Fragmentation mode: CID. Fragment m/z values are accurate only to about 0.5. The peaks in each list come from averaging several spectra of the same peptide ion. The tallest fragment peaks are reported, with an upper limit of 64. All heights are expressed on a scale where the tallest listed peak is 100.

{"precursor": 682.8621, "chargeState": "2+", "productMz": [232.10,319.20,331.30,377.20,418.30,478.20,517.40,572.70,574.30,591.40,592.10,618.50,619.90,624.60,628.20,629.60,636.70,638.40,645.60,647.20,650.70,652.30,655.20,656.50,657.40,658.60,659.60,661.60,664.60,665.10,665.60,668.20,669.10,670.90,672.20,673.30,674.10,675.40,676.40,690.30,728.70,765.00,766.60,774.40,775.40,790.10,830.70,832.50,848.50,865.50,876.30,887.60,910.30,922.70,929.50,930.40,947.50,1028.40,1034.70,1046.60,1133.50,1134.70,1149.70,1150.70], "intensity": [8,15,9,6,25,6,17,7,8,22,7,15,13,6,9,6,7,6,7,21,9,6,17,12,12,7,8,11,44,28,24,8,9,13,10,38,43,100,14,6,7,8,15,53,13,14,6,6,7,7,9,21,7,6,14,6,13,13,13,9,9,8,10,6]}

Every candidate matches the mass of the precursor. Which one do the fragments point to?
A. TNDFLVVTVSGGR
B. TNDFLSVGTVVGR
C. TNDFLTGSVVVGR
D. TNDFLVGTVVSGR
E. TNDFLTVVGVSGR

D, sequence TNDFLVGTVVSGR. Matches among the b and y ions: 12 for A, 10 for B, 11 for C, 18 for D and 16 for E.

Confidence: 99%
Fragment annotation:
232.10: y2
319.20: y3
418.30: y4
517.40: y5
618.50: y6
675.40: y7
774.40: y8
887.60: y9
1034.70: y10
1149.70: y11
331.30: b3
478.20: b4
591.40: b5
690.30: b6
848.50: b8
947.50: b9
1046.60: b10
1133.50: b11
657.40: y7-H2O
574.30: b5-NH3
929.50: b9-H2O
674.10: parent-H2O++
676.40: y7 isotope
775.40: y8 isotope
930.40: b9-H2O isotope
1134.70: b11 isotope
1150.70: y11 isotope